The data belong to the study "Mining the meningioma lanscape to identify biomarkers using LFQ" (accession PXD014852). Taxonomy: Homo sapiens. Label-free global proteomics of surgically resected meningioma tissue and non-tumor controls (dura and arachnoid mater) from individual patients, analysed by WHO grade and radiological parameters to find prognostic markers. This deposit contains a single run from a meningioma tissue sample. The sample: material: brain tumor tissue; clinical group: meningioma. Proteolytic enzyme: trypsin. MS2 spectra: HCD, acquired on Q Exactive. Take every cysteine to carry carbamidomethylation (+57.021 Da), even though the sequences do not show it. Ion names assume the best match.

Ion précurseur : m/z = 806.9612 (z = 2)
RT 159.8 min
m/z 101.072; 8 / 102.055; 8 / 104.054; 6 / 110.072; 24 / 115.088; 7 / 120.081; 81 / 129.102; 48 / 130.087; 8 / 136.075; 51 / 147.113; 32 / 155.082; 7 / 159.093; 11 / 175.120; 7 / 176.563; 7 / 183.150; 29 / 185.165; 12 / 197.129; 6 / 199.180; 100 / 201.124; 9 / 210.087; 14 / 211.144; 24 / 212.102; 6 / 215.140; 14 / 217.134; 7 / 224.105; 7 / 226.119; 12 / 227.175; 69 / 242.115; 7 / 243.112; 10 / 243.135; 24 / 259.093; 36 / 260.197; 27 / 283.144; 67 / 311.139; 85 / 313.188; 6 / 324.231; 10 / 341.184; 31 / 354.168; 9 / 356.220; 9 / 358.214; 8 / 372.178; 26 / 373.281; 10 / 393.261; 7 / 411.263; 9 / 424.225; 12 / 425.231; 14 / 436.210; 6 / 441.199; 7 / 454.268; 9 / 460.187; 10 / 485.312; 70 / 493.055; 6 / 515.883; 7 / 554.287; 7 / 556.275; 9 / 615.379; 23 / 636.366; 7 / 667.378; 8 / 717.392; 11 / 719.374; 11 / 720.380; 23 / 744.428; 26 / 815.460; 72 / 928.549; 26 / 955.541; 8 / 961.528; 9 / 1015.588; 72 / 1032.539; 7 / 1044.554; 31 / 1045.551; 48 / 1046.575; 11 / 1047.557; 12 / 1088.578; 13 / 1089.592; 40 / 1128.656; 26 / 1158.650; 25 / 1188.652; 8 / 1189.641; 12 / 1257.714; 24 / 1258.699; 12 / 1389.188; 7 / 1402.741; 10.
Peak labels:
  101.072 Imm-Q
  102.055 Imm-E
  129.102 y1-H2O
  130.087 y1-NH3
  147.113 y1
  199.180 a2
  227.175 b2
  260.197 y2
  354.168 LEE-H2O internal
  356.220 b3
  372.178 LEE internal
  373.281 y3
  615.379 y5
  667.378 b6-H2O
  744.428 y6
  815.460 y7
  928.549 y8
  1015.588 y9
  1128.656 y10
  1257.714 y11
Likeliest peptide: LLEELSLAENQLLK
Estimated probability: 0.99
Mods: none
Molecular formula: C72H125N17O24
Calculated monoisotopic mass: 1611.9083 Da
Mass error: -0.3 ppm
Matched intensity: 36%
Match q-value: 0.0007
From protein: Mimecan (OGN, P20774)
Taxon: Homo sapiens
Observed mass: 1611.908 Da
Specificity: one end was not made by the enzyme
Stretches of unproven order: N10-Q11